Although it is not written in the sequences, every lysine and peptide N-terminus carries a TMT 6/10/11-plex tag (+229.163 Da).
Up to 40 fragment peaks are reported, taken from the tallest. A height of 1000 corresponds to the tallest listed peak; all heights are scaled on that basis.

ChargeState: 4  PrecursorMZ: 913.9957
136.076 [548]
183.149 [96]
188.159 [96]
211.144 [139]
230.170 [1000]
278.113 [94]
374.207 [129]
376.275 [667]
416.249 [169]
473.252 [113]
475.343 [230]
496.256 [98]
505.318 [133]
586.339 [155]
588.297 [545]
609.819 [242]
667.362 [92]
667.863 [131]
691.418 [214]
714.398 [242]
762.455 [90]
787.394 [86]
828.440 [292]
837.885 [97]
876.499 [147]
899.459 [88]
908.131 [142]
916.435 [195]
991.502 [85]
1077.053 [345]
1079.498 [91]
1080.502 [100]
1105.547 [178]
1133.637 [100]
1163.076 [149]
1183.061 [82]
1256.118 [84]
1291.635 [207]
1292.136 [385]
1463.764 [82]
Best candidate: ENLQNYNLVTDTPLYVTALQSGINASEVK, probability 90%
Mods: only the fixed ones
Chemical formula: C156[13C]8H264N38[15N]2O53
Calculated mass: 3651.9402 Da
Precursor error: +3.7 ppm
Share of listed intensity explained: 51%
From protein: Nebulin (NEB, F6U1P4)
Species: Equus caballus
Precursor neutral mass: 3651.954 Da
Fragment annotation:
136.076 [548] "imm(Y)"
183.149 [96] "unassigned"
188.159 [96] "unassigned"
211.144 [139] "unassigned"
230.170 [1000] "cleaved tag"
278.113 [94] "unassigned"
374.207 [129] "int. PLY"
376.275 [667] "y1"
416.249 [169] "unassigned"
473.252 [113] "b2"
475.343 [230] "y2"
496.256 [98] "unassigned"
505.318 [133] "unassigned"
586.339 [155] "b3"
588.297 [545] "unassigned"
609.819 [242] "unassigned"
667.362 [92] "unassigned"
667.863 [131] "unassigned"
691.418 [214] "y4"
714.398 [242] "b4"
762.455 [90] "y5"
787.394 [86] "unassigned"
828.440 [292] "b5"
837.885 [97] "unassigned"
876.499 [147] "y6"
899.459 [88] "unassigned"
908.131 [142] "unassigned"
916.435 [195] "unassigned"
991.502 [85] "b6"
1077.053 [345] "unassigned"
1079.498 [91] "unassigned"
1080.502 [100] "unassigned"
1105.547 [178] "b7"
1133.637 [100] "y9"
1163.076 [149] "unassigned"
1183.061 [82] "unassigned"
1256.118 [84] "unassigned"
1291.635 [207] "unassigned"
1292.136 [385] "unassigned"
1463.764 [82] "unassigned"

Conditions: The sample analysed here came from Equus caballus. Experimental condition: strain: Thoroughbred; material: gluteus medius muscle; mixed groups: 5 RER-susceptible and 5 control horses in one TMT11 multiplex. Proteolytic enzyme: trypsin. The mass spectrometer used for acquisition was Q Exactive HF.